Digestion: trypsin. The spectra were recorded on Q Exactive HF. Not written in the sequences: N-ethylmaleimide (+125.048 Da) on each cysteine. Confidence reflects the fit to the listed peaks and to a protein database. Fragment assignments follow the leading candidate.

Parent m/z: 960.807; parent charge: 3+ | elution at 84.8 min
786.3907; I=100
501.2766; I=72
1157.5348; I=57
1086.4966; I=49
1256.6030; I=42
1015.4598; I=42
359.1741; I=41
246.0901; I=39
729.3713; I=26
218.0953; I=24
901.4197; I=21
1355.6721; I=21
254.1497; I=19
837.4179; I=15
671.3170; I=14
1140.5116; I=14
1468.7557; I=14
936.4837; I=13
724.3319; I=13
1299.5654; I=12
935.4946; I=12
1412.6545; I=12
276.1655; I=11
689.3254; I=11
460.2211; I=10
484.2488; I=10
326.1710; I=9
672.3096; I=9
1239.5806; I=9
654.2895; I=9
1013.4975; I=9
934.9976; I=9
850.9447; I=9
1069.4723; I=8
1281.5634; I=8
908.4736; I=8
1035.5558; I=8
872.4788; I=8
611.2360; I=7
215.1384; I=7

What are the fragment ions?
internal IT (215.1384), a_2+ (218.0953), b_2+ (246.0901), y_2+ (276.1655), internal PLD (326.1710), b_3+ (359.1741), b_4+ (460.2211), y_4-NH3+ (484.2488), y_4+ (501.2766), b_7-H2O+ (671.3170), b_7+ (689.3254), internal PLDGCI (724.3319), y_6+ (729.3713), y_8+ (901.4197), y_9+ (1015.4598), y_10-NH3+ (1069.4723), y_10+ (1086.4966), y_11-NH3+ (1140.5116), y_11+ (1157.5348), y_12-NH3+ (1239.5806), y_12+ (1256.6030), b_12-H2O+ (1281.5634), b_12+ (1299.5654), y_13+ (1355.6721), b_13+ (1412.6545), y_14+ (1468.7557)

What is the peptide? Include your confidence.
NMITGTAPLDGCILVVAANDGPMPQTR (0.99)